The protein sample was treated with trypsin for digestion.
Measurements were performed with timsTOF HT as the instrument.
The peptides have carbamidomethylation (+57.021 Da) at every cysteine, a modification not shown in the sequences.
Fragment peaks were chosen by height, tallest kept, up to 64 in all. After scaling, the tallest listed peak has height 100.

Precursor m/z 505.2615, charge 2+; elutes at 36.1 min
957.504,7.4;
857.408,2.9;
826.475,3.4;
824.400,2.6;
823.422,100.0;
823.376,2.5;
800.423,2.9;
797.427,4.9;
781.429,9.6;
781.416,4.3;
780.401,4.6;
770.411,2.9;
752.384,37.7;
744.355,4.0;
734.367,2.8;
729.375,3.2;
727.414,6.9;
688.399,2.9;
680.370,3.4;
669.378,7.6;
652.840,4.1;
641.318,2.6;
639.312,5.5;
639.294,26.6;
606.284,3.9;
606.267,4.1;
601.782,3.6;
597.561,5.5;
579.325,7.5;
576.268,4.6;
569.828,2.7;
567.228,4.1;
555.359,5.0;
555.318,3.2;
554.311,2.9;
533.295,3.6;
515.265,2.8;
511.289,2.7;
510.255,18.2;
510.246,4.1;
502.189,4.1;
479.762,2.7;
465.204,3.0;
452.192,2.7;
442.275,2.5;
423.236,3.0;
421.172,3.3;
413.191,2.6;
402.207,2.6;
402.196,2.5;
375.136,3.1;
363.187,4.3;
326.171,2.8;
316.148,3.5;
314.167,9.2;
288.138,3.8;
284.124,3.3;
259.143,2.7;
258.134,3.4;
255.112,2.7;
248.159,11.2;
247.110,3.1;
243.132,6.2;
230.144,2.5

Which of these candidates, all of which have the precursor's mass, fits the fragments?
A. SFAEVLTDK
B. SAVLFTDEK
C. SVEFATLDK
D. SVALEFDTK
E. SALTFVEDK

D, which is SVALEFDTK.

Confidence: near certain, 99%
Marked peaks: 243.132: LE internal, 248.159: y2, 363.187: y3, 510.255: y4, 639.294: y5, 734.367: y6-H2O, 744.355: b7-H2O, 752.384: y6, 823.422: y7